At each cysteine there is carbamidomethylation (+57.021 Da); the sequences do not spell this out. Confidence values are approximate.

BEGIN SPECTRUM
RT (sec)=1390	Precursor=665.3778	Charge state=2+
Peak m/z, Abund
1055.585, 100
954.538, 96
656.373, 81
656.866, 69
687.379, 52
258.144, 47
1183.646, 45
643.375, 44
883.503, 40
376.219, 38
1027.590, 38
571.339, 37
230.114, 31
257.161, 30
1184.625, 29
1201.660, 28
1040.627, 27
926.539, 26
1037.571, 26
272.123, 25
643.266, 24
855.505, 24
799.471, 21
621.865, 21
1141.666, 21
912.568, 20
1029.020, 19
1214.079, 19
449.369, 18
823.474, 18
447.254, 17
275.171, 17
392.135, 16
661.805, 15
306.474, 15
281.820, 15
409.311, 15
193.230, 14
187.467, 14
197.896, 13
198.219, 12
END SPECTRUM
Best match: STTQLRPVATQK - 0.99
Modifications: none
Theoretical neutral mass: 1328.7412 Da
Precursor error: -0.1 ppm
Matched intensity: 78%
Bonds covered: 10 of 11
Organism: Chaetomium thermophilum
Measured neutral mass: 1328.741 Da
Residues the ladder does not order: P7-V8
Ion assignments: 1055.585 = b(10), 954.538 = b(9), 656.373 = p-H2O++, 656.866 = p-NH3++, 687.379 = b(6), 258.144 = y(2)-NH3, 1183.646 = b(11), 643.375 = y(6), 883.503 = b(8), 376.219 = y(3), 1027.590 = a(10), 571.339 = y(10)++, 230.114 = int TQ, 257.161 = y(2)-H2O, 1040.627 = y(9), 926.539 = a(9), 1037.571 = b(10)-H2O, 272.123 = b(3)-H2O, 855.505 = a(8), 799.471 = y(7), 621.865 = y(11)++, 1141.666 = y(10), 912.568 = y(8), 447.254 = y(4), 275.171 = y(2)

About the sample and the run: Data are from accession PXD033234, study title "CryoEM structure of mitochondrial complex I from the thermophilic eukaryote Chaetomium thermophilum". Derived from Thermochaetoides thermophila. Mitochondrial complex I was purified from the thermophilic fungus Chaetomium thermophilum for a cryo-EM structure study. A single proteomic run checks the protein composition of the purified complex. Recorded for this sample: material: purified mitochondrial complex I. The peptides come from proteins digested with trypsin. Which instrument and fragmentation? Orbitrap Fusion Lumos and HCD.